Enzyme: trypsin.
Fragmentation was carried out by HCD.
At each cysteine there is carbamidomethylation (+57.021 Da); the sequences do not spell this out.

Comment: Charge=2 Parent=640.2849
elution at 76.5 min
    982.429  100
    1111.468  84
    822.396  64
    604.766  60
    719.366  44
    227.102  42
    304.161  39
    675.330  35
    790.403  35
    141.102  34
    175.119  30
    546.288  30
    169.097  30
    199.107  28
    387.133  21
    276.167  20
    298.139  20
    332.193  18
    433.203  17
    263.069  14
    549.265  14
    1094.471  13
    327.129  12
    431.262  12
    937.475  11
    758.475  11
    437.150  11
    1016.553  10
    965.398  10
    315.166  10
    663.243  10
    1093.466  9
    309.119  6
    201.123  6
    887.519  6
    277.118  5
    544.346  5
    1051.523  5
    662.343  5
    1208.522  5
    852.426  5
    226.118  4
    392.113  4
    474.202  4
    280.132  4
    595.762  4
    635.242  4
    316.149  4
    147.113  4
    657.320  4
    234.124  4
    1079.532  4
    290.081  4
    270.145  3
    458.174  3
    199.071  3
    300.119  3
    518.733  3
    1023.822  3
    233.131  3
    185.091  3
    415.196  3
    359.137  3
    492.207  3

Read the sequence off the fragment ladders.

Given a precursor m/z of 640.2849 and a charge of 2+, the neutral mass equals 1278.555 Da.

The y series is read from the C-terminus and starts from water plus a proton (19.018):
y1 175.119: +156.101 = R
y2 304.161: +129.042 = E
y3 433.203: +129.042 = E
y4 546.288: +113.085 = L/I
y5 675.330: +129.042 = E
y6 822.396: +147.066 = F
y7 982.429: +160.033 = C(+57.02)
y8 1111.468: +129.039 = E
y9 1208.522: +97.054 = P
Subtract the last y ion from the whole peptide (MH+): 71.04 = A

b ladder from the N-terminus, baseline proton = 1.007:
b2 169.097: +168.090 = a gap consistent with A + P
b3 298.139: +129.042 = E
b4 458.174: +160.035 = C(+57.02)

This spectrum was matched to APECFEIEER, which has a computed mass of 1278.555 Da. Telling L from I takes more than these masses.

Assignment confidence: 0.99
Assignments:
175.119,y1 +R
304.161,y2 +E
433.203,y3 +E
546.288,y4 +I
675.330,y5 +E
822.396,y6 +F
982.429,y7 +C
1111.468,y8 +E
1208.522,y9 +P
604.766,y9++
169.097,b2 +AP
298.139,b3 +E
458.174,b4 +C
415.196,y3-H2O
657.320,y5-H2O
965.398,y7-NH3
1093.466,y8-H2O
595.762,y9-H2O++
280.132,b3-H2O
141.102,a2
270.145,a3
199.107,int(PE-CO)
227.102,int(PE)
277.118,int(FE)
290.081,int(EC)
387.133,int(PEC)
437.150,int(ECF)
663.243,int(PECFE)